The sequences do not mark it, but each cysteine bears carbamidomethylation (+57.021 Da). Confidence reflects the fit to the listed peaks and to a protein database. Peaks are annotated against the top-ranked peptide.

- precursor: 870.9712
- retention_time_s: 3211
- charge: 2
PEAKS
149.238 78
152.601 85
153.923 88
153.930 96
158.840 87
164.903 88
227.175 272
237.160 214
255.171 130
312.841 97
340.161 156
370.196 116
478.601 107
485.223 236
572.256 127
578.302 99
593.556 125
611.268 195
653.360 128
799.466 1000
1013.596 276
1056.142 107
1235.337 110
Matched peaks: {"y8": 799.47, "y10 +TI": 1013.60, "b2 +[+42.0106]-VL": 255.17, "b3 +D": 370.20, "b4 +D": 485.22, "b5 +S": 572.26, "b2-H2O": 237.16, "b6-H2O": 611.27, "a2": 227.18, "internal PGAN": 340.16}
Best hit: [+42.0106]-VLDDSGVTIPGANVTLK (confidence 40%)
Neutral mass: 1739.928 Da

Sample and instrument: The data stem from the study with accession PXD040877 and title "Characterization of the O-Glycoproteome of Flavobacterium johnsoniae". Sample species: Flavobacterium johnsoniae UW101. Experimental condition: strain: UW101; extract: SDS-PAGE gel bands, trypsin digest. Digestion of the proteins employed trypsin. The instrument used was Orbitrap Fusion Lumos.